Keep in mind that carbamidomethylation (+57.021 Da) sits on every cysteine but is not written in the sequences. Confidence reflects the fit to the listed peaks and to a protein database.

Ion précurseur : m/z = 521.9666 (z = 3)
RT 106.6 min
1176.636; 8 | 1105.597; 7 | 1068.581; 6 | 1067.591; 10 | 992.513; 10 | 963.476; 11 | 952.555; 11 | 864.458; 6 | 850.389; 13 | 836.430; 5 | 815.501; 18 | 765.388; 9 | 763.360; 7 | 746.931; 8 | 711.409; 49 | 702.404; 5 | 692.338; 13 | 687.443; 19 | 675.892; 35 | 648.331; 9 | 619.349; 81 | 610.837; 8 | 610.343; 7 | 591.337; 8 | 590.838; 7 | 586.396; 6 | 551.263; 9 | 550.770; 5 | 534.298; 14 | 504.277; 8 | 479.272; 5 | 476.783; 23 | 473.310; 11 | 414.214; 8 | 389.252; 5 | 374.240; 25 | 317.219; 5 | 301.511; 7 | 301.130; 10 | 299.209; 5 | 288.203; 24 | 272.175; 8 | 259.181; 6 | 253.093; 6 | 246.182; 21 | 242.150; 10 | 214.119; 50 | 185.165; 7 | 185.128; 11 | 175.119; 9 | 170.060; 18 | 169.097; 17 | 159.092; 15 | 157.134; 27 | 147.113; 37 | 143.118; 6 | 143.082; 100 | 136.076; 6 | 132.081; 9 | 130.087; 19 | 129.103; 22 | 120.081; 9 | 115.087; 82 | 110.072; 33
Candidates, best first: {"AAALGLDHQTLVGAVK": "firm"}
Mods: none
Error: -0.0 ppm
Cleavages seen: 15 of 15
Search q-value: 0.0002
Specificity: one end was not made by the enzyme
Order taken from the database: none
Fragment assignments:
143.082	b2
115.087	a2
619.349	y12²⁺
214.119	b3
711.409	y14²⁺
147.113	y1
675.892	y13²⁺
110.072	imm(H)
157.134	internal AL-CO
374.240	y4
476.783	y9²⁺
129.103	y1-H2O
246.182	y2
130.087	y1-NH3
687.443	y7
815.501	y8
534.298	y10²⁺
185.128	internal AL
473.310	y5
952.555	y9
242.150	internal ALG
1067.591	y10
746.931	y15²⁺
591.337	y11²⁺ iso1
610.837	y12-NH3²⁺
610.343	y12-H2O²⁺
590.838	y11²⁺
586.396	y6
253.093	internal DH
299.209	y3-H2O
702.404	y14-H2O²⁺
317.219	y3

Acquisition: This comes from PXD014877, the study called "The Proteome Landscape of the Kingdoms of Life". Recorded for this sample: organism: Gallus gallus; fraction: high-pH fraction 7. enzyme=trypsin. MS instrument: Q Exactive | fragmentation: HCD.